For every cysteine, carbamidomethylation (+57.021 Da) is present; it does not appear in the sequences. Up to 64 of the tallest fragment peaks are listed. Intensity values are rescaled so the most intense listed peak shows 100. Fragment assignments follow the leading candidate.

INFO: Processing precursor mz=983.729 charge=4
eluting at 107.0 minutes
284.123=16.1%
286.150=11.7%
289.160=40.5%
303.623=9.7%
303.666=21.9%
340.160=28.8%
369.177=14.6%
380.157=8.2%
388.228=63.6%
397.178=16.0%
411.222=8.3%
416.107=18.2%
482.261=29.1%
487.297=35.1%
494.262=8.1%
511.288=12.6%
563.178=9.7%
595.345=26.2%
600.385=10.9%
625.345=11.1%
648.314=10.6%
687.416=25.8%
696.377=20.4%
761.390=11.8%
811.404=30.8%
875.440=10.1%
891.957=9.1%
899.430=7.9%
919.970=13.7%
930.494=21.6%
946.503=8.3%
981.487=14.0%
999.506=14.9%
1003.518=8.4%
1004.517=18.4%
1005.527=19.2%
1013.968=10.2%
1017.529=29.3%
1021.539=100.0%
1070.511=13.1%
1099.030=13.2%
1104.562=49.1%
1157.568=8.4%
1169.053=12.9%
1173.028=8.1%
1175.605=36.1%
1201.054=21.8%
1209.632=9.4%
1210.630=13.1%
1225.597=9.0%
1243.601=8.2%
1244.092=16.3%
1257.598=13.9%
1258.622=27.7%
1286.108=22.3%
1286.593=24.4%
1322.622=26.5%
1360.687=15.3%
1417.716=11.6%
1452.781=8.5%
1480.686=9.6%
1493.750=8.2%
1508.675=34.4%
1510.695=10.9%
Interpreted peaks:
mz,ion
388.228,y3
1104.562,y10
289.160,y2
1175.605,y11
487.297,y4
1017.529,y9
1322.622,y12
687.416,y6
930.494,y8
999.506,y9-H2O
369.177,internal DGPV
1417.716,y13-H2O
600.385,y5
1157.568,y11-H2O
411.222,internal PIAE
899.430,b16 2+
Top hit: VETSEHFR[+0.9840]IDGPVISESTPIAETIM[+15.9949]ASSNESLVVNR
Probability: 25%
Precursor neutral mass: 3930.887 Da

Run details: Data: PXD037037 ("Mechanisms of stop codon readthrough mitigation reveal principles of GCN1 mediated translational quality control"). Species in the dataset: Caenorhabditis elegans and Homo sapiens. Digestion of the proteins employed trypsin. Mass spectrometer: Q Exactive HF. Fragmentation method: HCD.